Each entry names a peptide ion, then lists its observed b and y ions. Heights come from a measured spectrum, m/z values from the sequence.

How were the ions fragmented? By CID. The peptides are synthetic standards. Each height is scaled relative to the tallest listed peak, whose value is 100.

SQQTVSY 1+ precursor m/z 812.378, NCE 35
1. (344.156;11) = b3
2. (445.204;9) = b4
3. (544.273;100) = b5
4. (597.288;10) = y5
5. (631.305;37) = b6

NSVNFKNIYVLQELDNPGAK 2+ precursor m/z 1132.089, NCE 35
1. (372.224;21) = y4
2. (415.194;3) = b4
3. (486.267;46) = y5
4. (562.262;12) = b5
5. (601.294;12) = y6
6. (646.854;1) = b11++
7. (673.851;5) = y12++
8. (690.357;7) = b6
9. (714.378;21) = y7
10. (730.393;1) = y13++
11. (787.415;11) = y14++
12. (804.400;13) = b7
13. (843.421;23) = y8
14. (851.462;4) = y15++
15. (889.460;6) = b15++
16. (917.484;28) = b8
17. (924.996;9) = y16++
18. (946.481;4) = b16++
19. (971.479;29) = y9
20. (982.018;28) = y17++
21. (1023.518;4) = b18++
22. (1031.552;13) = y18++
23. (1059.037;7) = b19++
24. (1075.068;10) = y19++
25. (1080.547;20) = b9
26. (1084.563;83) = y10
27. (1179.616;27) = b10
28. (1183.632;48) = y11
29. (1292.700;21) = b11
30. (1346.695;100) = y12
31. (1420.758;12) = b12
32. (1459.779;39) = y13
33. (1549.801;12) = b13
34. (1573.822;74) = y14
35. (1662.885;7) = b14
36. (1701.917;22) = y15
37. (1777.912;58) = b15
38. (1848.985;5) = y16
39. (1891.955;14) = b16
40. (1963.028;5) = y17

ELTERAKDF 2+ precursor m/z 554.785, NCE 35
1. (243.134;6) = b2
2. (281.113;21) = y2
3. (383.198;3) = y6++
4. (409.208;15) = y3
5. (414.732;6) = b7++
6. (433.722;18) = y7++
7. (472.246;100) = b8++
8. (473.224;6) = b4
9. (480.245;15) = y4
10. (490.264;21) = y8++
11. (629.325;6) = b5
12. (636.346;15) = y5
13. (700.362;6) = b6
14. (765.389;6) = y6
15. (828.457;26) = b7
16. (866.437;29) = y7

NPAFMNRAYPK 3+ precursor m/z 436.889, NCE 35
1. (147.113;10) = y1
2. (212.103;14) = b2
3. (244.166;7) = y2
4. (283.140;7) = b3
5. (374.709;59) = y6++
6. (407.229;10) = y3
7. (416.200;14) = b7++
8. (430.208;100) = b4
9. (440.229;7) = y7++
10. (478.266;7) = y4
11. (513.763;52) = y8++
12. (533.250;10) = b9++
13. (549.282;66) = y9++
14. (561.249;10) = b5
15. (581.777;10) = b10++
16. (597.808;38) = y10++

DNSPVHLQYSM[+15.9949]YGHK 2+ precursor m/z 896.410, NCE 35
1. (284.172;3) = y2
2. (341.193;3) = y3
3. (382.190;3) = b7++
4. (504.257;10) = y4
5. (513.230;7) = b5
6. (515.227;3) = y8++
7. (571.267;14) = b10++
8. (640.298;17) = y10++
9. (650.289;17) = b6
10. (651.292;7) = y5
11. (689.832;3) = y11++
12. (726.317;7) = b12++
13. (738.324;83) = y6
14. (754.827;7) = b13++
15. (763.373;34) = b7
16. (781.875;28) = y13++
17. (823.357;45) = b14++
18. (838.896;100) = y14++
19. (901.387;7) = y7
20. (1029.446;24) = y8
21. (1054.495;17) = b9
22. (1142.530;24) = y9
23. (1279.589;28) = y10
24. (1288.563;3) = b11
25. (1451.626;7) = b12
26. (1475.710;7) = y12
27. (1508.647;7) = b13

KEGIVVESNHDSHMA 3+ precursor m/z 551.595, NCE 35
1. (221.095;7) = y2
2. (258.145;4) = b2
3. (349.140;5) = y6++
4. (358.154;2) = y3
5. (406.161;2) = y7++
6. (428.250;3) = b4
7. (445.186;12) = y4
8. (449.677;13) = y8++
9. (478.756;33) = b9++
10. (514.199;4) = y9++
11. (527.319;5) = b5
12. (560.213;6) = y5
13. (563.733;7) = y10++
14. (604.799;23) = b11++
15. (613.267;18) = y11++
16. (626.387;4) = b6
17. (648.315;7) = b12++
18. (669.809;4) = y12++
19. (697.272;8) = y6
20. (698.320;42) = y13++
21. (716.844;100) = b13++
22. (755.430;7) = b7
23. (762.841;79) = y14++
24. (782.365;6) = b14++
25. (811.315;2) = y7
26. (842.462;1) = b8
27. (898.347;6) = y8
28. (956.505;3) = b9
29. (1027.390;4) = y9
30. (1126.458;2) = y10

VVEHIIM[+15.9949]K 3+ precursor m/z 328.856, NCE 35
1. (147.113;3) = y1
2. (199.144;20) = b2
3. (233.126;2) = b4++
4. (260.662;7) = y4++
5. (289.668;1) = b5++
6. (294.148;3) = y2
7. (393.713;94) = y6++
8. (407.232;8) = y3
9. (419.728;3) = b7++
10. (443.247;100) = y7++
11. (465.246;6) = b4
12. (520.316;5) = y4
13. (657.375;2) = y5

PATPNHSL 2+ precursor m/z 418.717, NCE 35
1. (169.097;47) = b2
2. (219.134;18) = y2
3. (270.145;53) = b3
4. (284.148;6) = y5++
5. (309.653;29) = b6++
6. (334.672;12) = y6++
7. (353.169;100) = b7++
8. (567.289;82) = y5
9. (618.299;18) = b6
10. (668.336;88) = y6
11. (739.373;18) = y7

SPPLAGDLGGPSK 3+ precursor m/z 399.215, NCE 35
1. (166.102;2) = y3++
2. (185.092;9) = b2
3. (194.613;6) = y4++
4. (223.124;10) = y5++
5. (234.145;1) = y2
6. (279.666;13) = y6++
7. (282.145;2) = b3
8. (331.198;13) = y3
9. (337.179;5) = y7++
10. (365.690;6) = y8++
11. (388.219;38) = y4
12. (445.241;100) = y5
13. (457.751;1) = y10++
14. (466.266;13) = b5
15. (506.277;27) = y11++
16. (523.287;5) = b6
17. (554.803;6) = y12++
18. (558.325;6) = y6
19. (638.314;85) = b7
20. (673.352;1) = y7
21. (730.373;1) = y8
22. (751.398;6) = b8
23. (808.420;2) = b9

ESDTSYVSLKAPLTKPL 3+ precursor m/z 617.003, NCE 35
1. (217.082;2) = b2
2. (229.155;6) = y2
3. (334.721;79) = y6++
4. (357.250;3) = y3
5. (370.239;11) = y7++
6. (434.287;16) = y8++
7. (458.297;10) = y4
8. (490.829;10) = y9++
9. (534.345;73) = y10++
10. (571.381;9) = y5
11. (583.879;38) = y11++
12. (591.288;8) = b11++
13. (665.411;67) = y12++
14. (668.434;89) = y6
15. (708.927;100) = y13++
16. (739.471;23) = y7
17. (746.880;3) = b14++
18. (759.451;22) = y14++
19. (810.928;2) = b15++
20. (816.964;25) = y15++
21. (859.454;3) = b16++
22. (860.480;4) = y16++
23. (867.566;1) = y8

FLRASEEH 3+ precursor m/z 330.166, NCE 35
1. (156.077;5) = y1
2. (209.134;3) = b3++
3. (244.653;2) = b4++
4. (251.101;1) = y4++
5. (261.160;7) = b2
6. (285.119;5) = y2
7. (288.169;2) = b5++
8. (352.690;2) = b6++
9. (364.670;85) = y6++
10. (414.162;3) = y3
11. (417.261;3) = b3
12. (421.212;100) = y7++
13. (501.194;2) = y4

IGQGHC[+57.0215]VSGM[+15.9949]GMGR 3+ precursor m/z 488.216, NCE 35
1. (171.113;5) = b2
2. (175.119;1) = y1
3. (232.140;7) = y2
4. (284.123;8) = y5++
5. (299.171;4) = b3
6. (312.633;8) = y6++
7. (327.145;3) = b6++
8. (356.193;17) = b4
9. (363.181;41) = y3
10. (376.679;7) = b7++
11. (405.683;3) = y8++
12. (420.202;43) = y4
13. (448.706;9) = b9++
14. (522.224;12) = b10++
15. (550.734;4) = b11++
16. (554.228;6) = y10++
17. (567.238;13) = y5
18. (582.739;35) = y11++
19. (616.254;4) = b12++
20. (624.259;26) = y6
21. (644.765;2) = b13++
22. (646.768;36) = y12++
23. (653.282;3) = b6
24. (675.279;100) = y13++
25. (711.291;39) = y7
26. (752.351;12) = b7
27. (810.360;2) = y8
28. (839.383;5) = b8
29. (896.404;4) = b9